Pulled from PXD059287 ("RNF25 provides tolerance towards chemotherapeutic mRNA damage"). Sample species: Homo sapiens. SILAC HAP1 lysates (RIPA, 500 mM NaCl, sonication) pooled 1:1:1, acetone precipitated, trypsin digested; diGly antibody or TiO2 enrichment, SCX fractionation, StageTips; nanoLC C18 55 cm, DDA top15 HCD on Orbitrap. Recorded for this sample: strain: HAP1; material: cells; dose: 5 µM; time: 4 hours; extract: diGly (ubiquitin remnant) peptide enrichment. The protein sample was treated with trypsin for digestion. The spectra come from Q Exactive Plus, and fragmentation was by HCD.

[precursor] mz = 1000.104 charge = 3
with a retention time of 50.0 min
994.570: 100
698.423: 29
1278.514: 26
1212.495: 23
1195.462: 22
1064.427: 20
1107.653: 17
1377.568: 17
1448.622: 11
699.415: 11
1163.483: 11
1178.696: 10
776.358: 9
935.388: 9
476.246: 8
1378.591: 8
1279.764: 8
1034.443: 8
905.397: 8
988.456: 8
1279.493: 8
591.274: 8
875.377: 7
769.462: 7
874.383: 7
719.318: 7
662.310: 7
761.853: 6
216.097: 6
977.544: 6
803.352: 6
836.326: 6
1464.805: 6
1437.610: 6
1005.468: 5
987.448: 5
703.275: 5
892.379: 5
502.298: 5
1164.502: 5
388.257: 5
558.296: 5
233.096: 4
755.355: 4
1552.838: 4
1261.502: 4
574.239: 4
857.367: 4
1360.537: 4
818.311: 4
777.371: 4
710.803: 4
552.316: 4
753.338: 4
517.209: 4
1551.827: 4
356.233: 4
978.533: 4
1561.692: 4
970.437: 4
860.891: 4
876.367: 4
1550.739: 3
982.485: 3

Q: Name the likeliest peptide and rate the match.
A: (pyro)-QVDGDNSHVEMK(gg)LAVDEEENADNNTK
Match confidence: 0.99
Not ruled out: nothing close

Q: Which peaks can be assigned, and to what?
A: 476.246 y4, 591.274 y5, 662.310 y6, 776.358 y7, 905.397 y8, 1034.443 y9, 1163.483 y10, 1278.514 y11, 1377.568 y12, 1448.622 y13, 1561.692 y14, 836.326 b8, 935.388 b9, 1064.427 b10, 1195.462 b11, 1437.610 b12, 719.318 b12++, 860.891 b15++, 574.239 y5-NH3, 1261.502 y11-NH3, 1360.537 y12-NH3, 818.311 b8-H2O, 710.803 b12-NH3++
Probable second peptide in the scan: TMNTSGQTALPQAPVNGLAK (2+), giving 233.096 b2, 388.257 y4, 502.298 y5, 698.423 y7, 769.462 y8, 892.379 b9, 994.570 y10, 1005.468 b10, 1107.653 y11, 1178.696 y12